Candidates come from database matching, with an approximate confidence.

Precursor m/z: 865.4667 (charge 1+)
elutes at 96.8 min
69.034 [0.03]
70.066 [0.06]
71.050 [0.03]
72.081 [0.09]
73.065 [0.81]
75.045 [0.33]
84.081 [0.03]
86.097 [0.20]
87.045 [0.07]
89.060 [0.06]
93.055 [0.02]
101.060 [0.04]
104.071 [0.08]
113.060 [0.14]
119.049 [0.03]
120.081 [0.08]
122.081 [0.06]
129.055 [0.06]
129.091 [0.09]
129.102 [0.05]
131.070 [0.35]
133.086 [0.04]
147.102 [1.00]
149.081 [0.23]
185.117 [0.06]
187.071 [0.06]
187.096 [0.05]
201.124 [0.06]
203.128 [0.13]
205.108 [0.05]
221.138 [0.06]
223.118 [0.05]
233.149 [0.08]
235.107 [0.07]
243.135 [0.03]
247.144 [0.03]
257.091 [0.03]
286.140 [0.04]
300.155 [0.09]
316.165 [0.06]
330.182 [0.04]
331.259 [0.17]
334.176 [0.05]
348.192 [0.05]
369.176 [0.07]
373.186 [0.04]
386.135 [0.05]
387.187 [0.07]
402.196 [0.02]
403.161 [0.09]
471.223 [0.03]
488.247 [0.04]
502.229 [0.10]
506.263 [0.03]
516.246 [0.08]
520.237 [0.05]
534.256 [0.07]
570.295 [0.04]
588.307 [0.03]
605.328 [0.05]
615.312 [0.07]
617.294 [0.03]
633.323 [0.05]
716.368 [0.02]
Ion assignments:
- immonium V, 72.081
- immonium L/I, 86.097
- immonium F, 120.081
- b2, 187.071
- y2, 233.149
- b3, 300.155
- b4-H2O, 369.176
- b4, 387.187
- a5, 506.263
- b5-H2O, 516.246
- b5, 534.256
- a6, 605.328
- b6-H2O, 615.312
- b6, 633.323
- b7-H2O, 716.368
Possible peptides:
  GELSFVTL, very high, 98%
Modifications: none; Formula: C40H64N8O13; Matched intensity: 18%; Bonds covered: 5 of 7; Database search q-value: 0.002; Species: Homo sapiens

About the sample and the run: The sample originates from Homo sapiens. The sample: strain: HMy2.C1R transfected with HLA-B*40:02; material: B lymphoblastoid cells; extract: HLA class I-bound peptides (W6/32 immunoaffinity, acid elution). Take into account that no protease digestion was applied to these peptides. The measurements used Q Exactive as the mass spectrometer and HCD for fragmentation.